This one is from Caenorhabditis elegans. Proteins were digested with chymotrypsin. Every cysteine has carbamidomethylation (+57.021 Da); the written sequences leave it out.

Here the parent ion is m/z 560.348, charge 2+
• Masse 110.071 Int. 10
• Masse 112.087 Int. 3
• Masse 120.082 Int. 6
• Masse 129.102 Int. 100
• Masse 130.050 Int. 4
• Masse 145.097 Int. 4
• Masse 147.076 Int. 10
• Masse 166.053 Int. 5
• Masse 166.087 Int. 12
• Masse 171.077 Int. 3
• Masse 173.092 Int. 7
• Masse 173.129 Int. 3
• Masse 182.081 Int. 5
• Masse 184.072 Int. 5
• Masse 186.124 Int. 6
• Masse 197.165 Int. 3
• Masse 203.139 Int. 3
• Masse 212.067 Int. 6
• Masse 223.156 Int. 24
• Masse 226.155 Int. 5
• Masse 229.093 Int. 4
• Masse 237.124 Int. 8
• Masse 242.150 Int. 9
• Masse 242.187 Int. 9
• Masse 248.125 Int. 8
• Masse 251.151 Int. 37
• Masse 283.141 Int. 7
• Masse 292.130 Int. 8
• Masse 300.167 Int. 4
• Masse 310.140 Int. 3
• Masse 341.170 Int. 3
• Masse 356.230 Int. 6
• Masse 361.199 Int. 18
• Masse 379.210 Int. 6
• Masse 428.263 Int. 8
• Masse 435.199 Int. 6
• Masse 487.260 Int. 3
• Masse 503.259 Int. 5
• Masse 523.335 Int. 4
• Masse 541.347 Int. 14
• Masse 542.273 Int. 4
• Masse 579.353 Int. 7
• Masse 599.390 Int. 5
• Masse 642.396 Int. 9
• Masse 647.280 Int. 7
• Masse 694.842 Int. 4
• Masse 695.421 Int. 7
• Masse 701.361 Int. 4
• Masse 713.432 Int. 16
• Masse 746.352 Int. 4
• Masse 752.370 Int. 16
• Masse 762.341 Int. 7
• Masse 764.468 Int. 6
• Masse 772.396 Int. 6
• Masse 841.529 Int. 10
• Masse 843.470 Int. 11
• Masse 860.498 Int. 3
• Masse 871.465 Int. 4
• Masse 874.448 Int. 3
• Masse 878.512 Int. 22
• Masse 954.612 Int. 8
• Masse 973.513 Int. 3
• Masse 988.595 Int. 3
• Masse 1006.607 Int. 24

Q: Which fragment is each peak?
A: 166.087 y1, 237.124 y2, 579.353 y5, 764.468 y7, 878.512 y8, 1006.607 y9, 242.187 b2, 356.230 b3, 541.347 b5, 954.612 b9, 860.498 y8-H2O, 988.595 y9-H2O, 523.335 b5-H2O, 300.167 int. KNG, 428.263 int. KNGK, 120.082 Imm-F

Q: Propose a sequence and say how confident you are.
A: IKNGKKITAF, confident, 99%